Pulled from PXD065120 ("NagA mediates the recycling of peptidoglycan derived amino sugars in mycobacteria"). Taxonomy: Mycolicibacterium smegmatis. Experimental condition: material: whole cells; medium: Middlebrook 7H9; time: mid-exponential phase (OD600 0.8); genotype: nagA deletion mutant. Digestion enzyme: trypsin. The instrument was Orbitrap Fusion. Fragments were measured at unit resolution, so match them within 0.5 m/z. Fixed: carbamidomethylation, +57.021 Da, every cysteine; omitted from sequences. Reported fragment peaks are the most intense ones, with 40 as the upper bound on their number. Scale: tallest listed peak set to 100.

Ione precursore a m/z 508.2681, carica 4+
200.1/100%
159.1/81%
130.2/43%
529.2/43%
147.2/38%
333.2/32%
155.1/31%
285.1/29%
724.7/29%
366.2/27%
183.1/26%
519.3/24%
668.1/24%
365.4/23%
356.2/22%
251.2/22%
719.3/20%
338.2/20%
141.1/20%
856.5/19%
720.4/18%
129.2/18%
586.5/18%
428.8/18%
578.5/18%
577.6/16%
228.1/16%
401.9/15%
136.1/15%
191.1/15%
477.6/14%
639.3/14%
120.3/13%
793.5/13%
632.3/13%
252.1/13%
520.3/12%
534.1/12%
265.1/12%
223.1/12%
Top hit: NLAFHLGGHINHSIWWK
ID confidence: 0.99
Modifications: none
Chemical formula: C97H136N28O21
Precursor mass error: -0.1 ppm
Matched intensity: 49%
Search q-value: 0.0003
From protein: Superoxide dismutase [Mn] (sodA, A0R652)
Neutral mass: 2029.043 Da
Peak assignments: 147.2 y1+, 333.2 y2+, 519.3 y3+, 632.3 y4+, 719.3 y5+, 856.5 y6+, 428.8 y6++, 639.3 y10++, 668.1 y11++, 724.7 y12++, 529.2 y13+++, 228.1 b2+, 200.1 a2+, 159.1 Imm-W